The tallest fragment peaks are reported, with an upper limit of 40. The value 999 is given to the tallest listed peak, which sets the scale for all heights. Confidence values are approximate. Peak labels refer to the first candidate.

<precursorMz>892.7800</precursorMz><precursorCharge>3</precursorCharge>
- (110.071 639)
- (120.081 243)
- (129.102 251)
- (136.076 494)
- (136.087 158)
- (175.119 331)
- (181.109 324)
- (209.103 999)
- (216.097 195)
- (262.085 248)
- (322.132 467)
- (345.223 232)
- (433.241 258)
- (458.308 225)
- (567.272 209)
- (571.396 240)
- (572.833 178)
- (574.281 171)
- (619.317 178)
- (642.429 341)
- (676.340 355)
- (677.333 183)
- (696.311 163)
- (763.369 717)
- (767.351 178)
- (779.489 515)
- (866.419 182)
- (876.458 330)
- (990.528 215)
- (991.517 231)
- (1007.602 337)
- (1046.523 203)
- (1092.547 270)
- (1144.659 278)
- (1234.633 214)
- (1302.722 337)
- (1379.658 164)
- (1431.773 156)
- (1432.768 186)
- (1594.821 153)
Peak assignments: 110.07: H immonium | 136.08: Y immonium | 175.12: y1 | 181.11: a2 | 209.10: b2 | 216.10: int. NT | 322.13: b3-H2O | 345.22: y3 | 458.31: y4 | 567.27: b5 | 571.40: y5 | 572.83: y10 2+ | 642.43: y6 | 696.31: b6 | 767.35: b7 | 779.49: y7 | 866.42: b8 | 990.53: y18 2+ | 1007.60: y9 | 1046.52: y19-NH3 2+ | 1144.66: y10 | 1302.72: y12 | 1431.77: y13 | 1432.77: y13 isotope | 1594.82: y14
Interpretation: HAMNLEAVNTYEGTHDIHALILGR picked at isotope +1, probability 85%
PTMs: none | Theoretical neutral mass: 2674.3286 Da | Explained intensity: 66% | Backbone bonds with an ion: 16 of 23 | Protein: Glutaryl-CoA dehydrogenase, mitochondrial (GCDH, Q92947) | Protein positions: 403-426 | Protein's organism: Homo sapiens | Neutral mass: 2675.318 Da (M+1 peak) | Stretches of unproven order: H1-A2, M3-L5, N9-T10, G13-T14, D16-I17, L22-G23

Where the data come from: Sampled organism(s): Homo sapiens. Cleaved with trypsin. Peptides were fragmented with HCD.